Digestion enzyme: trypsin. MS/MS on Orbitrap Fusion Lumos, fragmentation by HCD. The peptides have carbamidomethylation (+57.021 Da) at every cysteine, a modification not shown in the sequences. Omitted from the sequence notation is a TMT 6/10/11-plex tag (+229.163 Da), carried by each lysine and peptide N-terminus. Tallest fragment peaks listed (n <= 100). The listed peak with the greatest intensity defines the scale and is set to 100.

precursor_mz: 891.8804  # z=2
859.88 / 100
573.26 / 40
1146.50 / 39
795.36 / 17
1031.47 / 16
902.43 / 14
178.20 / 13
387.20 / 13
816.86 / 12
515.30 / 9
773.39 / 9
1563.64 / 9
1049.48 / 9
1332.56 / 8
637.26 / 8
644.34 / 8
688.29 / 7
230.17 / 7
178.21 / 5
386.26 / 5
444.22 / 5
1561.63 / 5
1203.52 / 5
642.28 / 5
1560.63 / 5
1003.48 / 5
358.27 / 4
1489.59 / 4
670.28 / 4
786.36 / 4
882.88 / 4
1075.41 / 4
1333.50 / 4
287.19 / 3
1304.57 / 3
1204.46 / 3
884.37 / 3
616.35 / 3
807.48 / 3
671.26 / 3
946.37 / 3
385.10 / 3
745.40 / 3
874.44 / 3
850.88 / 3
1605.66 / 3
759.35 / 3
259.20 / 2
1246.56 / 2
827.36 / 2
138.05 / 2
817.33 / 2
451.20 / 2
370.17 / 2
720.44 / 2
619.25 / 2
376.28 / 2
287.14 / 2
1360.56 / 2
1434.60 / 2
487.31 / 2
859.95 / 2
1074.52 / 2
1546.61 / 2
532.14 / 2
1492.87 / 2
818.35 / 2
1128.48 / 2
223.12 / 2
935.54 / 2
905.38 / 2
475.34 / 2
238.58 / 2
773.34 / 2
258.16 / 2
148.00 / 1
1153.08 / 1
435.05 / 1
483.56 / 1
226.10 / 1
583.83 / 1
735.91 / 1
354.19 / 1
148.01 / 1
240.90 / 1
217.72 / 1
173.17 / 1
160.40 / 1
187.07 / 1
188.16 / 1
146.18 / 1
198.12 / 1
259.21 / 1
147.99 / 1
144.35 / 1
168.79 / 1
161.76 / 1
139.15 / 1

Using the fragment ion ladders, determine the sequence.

The 2+ precursor at m/z 891.8804 corresponds to a neutral mass of 1781.746 Da.

b ions in order from the N-terminus, measured from a proton (1.007):
b1 287.19: +286.18 = G with the terminal +229.16
b2 386.26: +99.07 = V
b3 515.30: +129.04 = E
b4 644.34: +129.04 = E
b5 773.39: +129.05 = E
b6 902.43: +129.04 = E
b7 1031.47: +129.04 = E
b8 1146.50: +115.03 = D
b9 1203.52: +57.02 = G
b10 1332.56: +129.04 = E
What remains between the final b ion and the whole peptide (MH+, less water)? 432.18 = unidentified residues

These steps get as far as GVEEEEEDGE(432.18 Da), leaving the gaps open.

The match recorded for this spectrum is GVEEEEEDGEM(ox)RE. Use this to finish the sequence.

M(ox)RE accounts for the 432.18 gap (calc. 432.179).
Calculated mass 1781.746 Da; observed 1781.746 Da.

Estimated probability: 0.99
Matched peaks: 451.20: y(3); 637.26: y(5); 287.19: b(1); 386.26: b(2); 515.30: b(3); 644.34: b(4); 773.39: b(5); 902.43: b(6); 1031.47: b(7); 1146.50: b(8); 1203.52: b(9); 1332.56: b(10); 818.35: b(12)++; 287.14: y(2)-NH3; 387.20: y(3)-CH4SO; 573.26: y(5)-CH4SO; 619.25: y(5)-H2O; 688.29: y(6)-CH4SO; 817.33: y(7)-CH4SO; 946.37: y(8)-CH4SO; 1075.41: y(9)-CH4SO; 1204.46: y(10)-CH4SO; 1333.50: y(11)-CH4SO; 1128.48: b(8)-H2O; 259.20: a(1); 358.27: a(2); 487.31: a(3); 616.35: a(4); 745.40: a(5); 874.44: a(6); 1003.48: a(7); 1304.57: a(10); 859.88: prec-CH4SO++; 882.88: prec-H2O++; 230.17: whole tag